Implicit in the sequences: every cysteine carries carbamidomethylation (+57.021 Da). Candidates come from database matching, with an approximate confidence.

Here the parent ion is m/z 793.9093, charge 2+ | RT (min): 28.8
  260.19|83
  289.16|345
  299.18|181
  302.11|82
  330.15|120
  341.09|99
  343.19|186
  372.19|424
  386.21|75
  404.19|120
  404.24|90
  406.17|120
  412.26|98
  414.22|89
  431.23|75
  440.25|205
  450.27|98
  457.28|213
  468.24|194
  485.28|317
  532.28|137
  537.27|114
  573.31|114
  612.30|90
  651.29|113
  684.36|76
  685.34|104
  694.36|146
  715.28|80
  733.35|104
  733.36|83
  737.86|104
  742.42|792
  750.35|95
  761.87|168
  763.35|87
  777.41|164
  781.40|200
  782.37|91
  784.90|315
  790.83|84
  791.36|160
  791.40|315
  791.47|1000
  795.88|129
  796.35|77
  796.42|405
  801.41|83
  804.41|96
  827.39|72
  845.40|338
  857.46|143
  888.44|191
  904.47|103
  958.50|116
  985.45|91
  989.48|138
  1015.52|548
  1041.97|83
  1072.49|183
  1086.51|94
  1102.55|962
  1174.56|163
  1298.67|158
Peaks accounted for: y2 = 289.16, y3 = 404.19, y4 = 532.28, y6 = 742.42, y8 = 958.50, y9 = 1015.52, y10 = 1102.55, b4 = 372.19, b5 = 485.28, b9 = 845.40, b13 = 1298.67, y13-NH3++ = 685.34, b5-NH3 = 468.24, b7-NH3 = 612.30, b9-H2O = 827.39, a5 = 457.28, p-H2O++ = 784.90
First choice: LSGNISGTDPLKDNR (0.99)
Modified residues: none
Formula: C65H111N21O25
Calculated monoisotopic mass: 1585.8060 Da
Explained intensity: 43%
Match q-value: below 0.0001
Neutral mass: 1585.804 Da
Stretches of unproven order: L1-N4, T8-D9, P10-L11, N14-R15

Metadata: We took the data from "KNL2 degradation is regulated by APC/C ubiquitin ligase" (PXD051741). The specimen is from Arabidopsis thaliana. Experimental condition: extract: IgG bead affinity purification, in-gel tryptic digest. Digested with trypsin. The experiment used maXis as its mass spectrometer.